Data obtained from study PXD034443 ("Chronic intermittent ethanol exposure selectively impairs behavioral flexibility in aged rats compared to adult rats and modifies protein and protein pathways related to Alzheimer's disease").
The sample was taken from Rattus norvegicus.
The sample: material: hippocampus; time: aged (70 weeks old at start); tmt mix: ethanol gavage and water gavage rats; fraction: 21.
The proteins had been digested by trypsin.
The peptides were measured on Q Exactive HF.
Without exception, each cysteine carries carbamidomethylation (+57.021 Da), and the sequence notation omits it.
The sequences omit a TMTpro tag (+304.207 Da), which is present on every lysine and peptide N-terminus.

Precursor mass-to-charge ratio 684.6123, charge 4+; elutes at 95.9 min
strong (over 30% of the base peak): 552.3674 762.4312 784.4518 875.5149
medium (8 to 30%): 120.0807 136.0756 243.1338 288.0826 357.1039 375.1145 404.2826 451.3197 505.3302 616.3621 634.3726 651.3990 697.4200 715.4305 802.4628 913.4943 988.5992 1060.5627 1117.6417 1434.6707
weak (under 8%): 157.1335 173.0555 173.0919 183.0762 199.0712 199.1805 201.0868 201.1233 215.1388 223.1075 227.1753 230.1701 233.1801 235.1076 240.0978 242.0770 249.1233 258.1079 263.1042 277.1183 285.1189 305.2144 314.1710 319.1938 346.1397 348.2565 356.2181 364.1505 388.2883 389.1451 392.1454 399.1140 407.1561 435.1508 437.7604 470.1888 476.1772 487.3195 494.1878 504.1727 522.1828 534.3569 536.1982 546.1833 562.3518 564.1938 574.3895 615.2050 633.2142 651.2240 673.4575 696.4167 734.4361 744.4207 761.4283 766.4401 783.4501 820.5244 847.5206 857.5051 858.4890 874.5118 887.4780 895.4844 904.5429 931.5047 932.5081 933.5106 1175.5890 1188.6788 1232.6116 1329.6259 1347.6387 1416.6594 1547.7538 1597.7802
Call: VTEQLIEAISN[Ammonia-loss]GDFESYTK
ID confidence: 70%
Observed mass: 2734.420 Da
Peaks accounted for:
imm F 120.0807
imm Y 136.0756
internal GD 173.0555
internal EA-CO 173.0919
internal EA-H2O 183.0762
internal LI-CO 199.1805
internal EA 201.0868
internal IS 201.1233
internal IE-CO 215.1388
internal LI 227.1753
internal DF-CO 235.1076
internal EQ-H2O 240.0978
internal SN[Ammonia-loss]G 242.0770
internal IE 243.1338
internal FE-CO 249.1233
internal EQ 258.1079
internal DF 263.1042
internal FE 277.1183
intact tag 305.2144
internal IEA 314.1710
internal FES-H2O 346.1397
internal LIE 356.2181
internal SN[Ammonia-loss]GD 357.1039
internal FES 364.1505
internal DFE 392.1454
b1 404.2826
y1 451.3197
b2-H2O 487.3195
b2 505.3302
y2-H2O 534.3569
y2 552.3674
b3-H2O 616.3621
b3 634.3726
y3-H2O 697.4200
y3 715.4305
a4 734.4361
b4-H2O 744.4207
b4 762.4312
y4-H2O 784.4518
y4 802.4628
a5 847.5206
b5-H2O 857.5051
b5-NH3 858.4890
b5 875.5149
y5-H2O 913.4943
y5 931.5047
y5 M+1 932.5081
b6 988.5992
y6-H2O 1060.5627
b7 1117.6417
y7-H2O 1175.5890
b8 1188.6788
y8-H2O 1232.6116
y9-H2O 1329.6259
y9 1347.6387
y10-H2O 1416.6594
y10 1434.6707
y11 1547.7538